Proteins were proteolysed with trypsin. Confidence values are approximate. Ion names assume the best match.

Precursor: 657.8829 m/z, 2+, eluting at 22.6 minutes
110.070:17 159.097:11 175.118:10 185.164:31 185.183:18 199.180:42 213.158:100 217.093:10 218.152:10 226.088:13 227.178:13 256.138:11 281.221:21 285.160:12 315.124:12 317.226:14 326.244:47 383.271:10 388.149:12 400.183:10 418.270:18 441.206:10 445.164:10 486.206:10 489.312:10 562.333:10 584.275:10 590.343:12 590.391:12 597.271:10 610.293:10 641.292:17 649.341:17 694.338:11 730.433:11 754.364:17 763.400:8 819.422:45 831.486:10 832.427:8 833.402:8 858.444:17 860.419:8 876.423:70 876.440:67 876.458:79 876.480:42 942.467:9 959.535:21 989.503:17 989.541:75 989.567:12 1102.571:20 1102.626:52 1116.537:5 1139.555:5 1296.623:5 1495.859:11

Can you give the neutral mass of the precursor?
A neutral mass of 1313.751 Da follows from (m/z − 1.00728) × 2.

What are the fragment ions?
218.152 y2; 317.226 y3; 418.270 y4; 489.312 y5; 590.343 y6; 819.422 y9; 876.440 y10; 989.541 y11; 1102.626 y12; 213.158 b2; 326.244 b3; 858.444 y10-18; 185.164 a2

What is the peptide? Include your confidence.
1. IVIIGGGDTATVAK - 0.99

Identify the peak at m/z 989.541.
Peak at m/z 989.541, assigned y11: the last 11 residues (IGGGDTATVAK), charge 1+.

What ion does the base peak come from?
m/z 213.158 is b2: the first 2 residues (IV), charge 1+.